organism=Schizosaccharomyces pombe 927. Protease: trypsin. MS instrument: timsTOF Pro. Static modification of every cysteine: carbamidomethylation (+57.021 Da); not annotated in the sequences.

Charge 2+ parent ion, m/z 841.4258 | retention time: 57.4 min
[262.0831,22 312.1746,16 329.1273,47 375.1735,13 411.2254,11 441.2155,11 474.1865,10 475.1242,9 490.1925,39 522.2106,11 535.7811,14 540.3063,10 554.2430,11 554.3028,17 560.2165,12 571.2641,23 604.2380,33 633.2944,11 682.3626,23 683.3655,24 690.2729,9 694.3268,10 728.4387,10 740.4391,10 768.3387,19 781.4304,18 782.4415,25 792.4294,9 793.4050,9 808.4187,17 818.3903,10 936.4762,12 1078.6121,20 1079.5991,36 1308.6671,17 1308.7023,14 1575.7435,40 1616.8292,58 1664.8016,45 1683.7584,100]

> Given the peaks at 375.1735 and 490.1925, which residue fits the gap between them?
Peak-to-peak difference 115.0190; matches aspartate (D), residue mass 115.0269.

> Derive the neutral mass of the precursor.
1680.837 Da, where the mass equals 2 times (m/z − 1.00728).

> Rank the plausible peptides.
NM(+15.99)IDNPSLVQLEHR
ID confidence: very strong
Competing matches: nothing close

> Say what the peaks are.
ion	m/z
b2+	262.0831
y2+	312.1746
b3+	375.1735
y3+	441.2155
b4+	490.1925
y4+	554.3028
b5+	604.2380
y5+	682.3626
y6+	781.4304
b9-CH4SO+	936.4762
y9+	1078.6121

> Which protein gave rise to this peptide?
Heme A synthase-mitochondrial ferredoxin fusion protein (etp1, Q10361), residues 371 to 384.

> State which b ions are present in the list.
b2, b3, b4 and b5.

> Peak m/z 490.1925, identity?
Ion: b4+. m/z: 490.1925. Corresponds to the first 4 residues (NMID), charge 1+.